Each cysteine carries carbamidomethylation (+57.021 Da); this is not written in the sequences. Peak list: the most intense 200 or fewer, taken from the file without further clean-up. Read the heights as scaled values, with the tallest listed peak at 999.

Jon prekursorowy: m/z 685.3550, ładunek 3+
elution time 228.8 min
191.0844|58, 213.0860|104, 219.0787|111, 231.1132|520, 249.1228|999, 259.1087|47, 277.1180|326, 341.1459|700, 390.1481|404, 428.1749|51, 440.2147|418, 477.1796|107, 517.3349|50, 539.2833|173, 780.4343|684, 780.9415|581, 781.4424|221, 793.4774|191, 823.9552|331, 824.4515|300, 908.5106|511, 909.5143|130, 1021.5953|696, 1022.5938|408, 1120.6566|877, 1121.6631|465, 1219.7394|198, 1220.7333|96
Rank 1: EFMSPDQVVIDYIELKK
Estimated probability: 99%
Other possibilities: n/a
Modifications: none
Formula: C94H148N20O29S
Matched intensity: 95%
Backbone bonds with an ion: 9 of 16
From protein: Periplasmic chaperone PpiD (PP_2304, Q88KI6)
Residues: 220-236
Organism: Pseudomonas putida
Observed mass: 2053.043 Da
Order not fixed by the main ion series: E1-F2, P5-Q7, Y12-I13, E14-K17
Annotation: y4 517.3349 | y6 793.4774 | y7 908.5106 | y8 1021.5953 | y9 1120.6566 | y10 1219.7394 | y13 2+ 780.4343 | y14 2+ 823.9552 | b2 277.1180 | b2-H2O 259.1087 | b3-H2O 390.1481 | b4-H2O 477.1796 | a2 249.1228 | int MS-CO 191.0844 | int PD 213.0860 | int MS 219.0787 | int PDQ 341.1459 | int SPDQ 428.1749 | int PDQV 440.2147 | int PDQVV 539.2833 | y13 2+ 13C 780.9415 | y13 2+ 13C2 781.4424 | y14 2+ 13C 824.4515 | y7 13C 909.5143 | y8 13C 1022.5938 | y9 13C 1121.6631 | y10 13C 1220.7333

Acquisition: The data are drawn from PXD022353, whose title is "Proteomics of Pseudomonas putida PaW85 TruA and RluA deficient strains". Taxon: Pseudomonas putida KT2440. Conditions of this sample: strain: PaW85 (KT2440 isogenic); material: whole cells; genotype: wild type; medium: M9 glucose + casamino acids; time: mid-log phase. Protein digestion was performed with trypsin. Instrument | LTQ Orbitrap XL.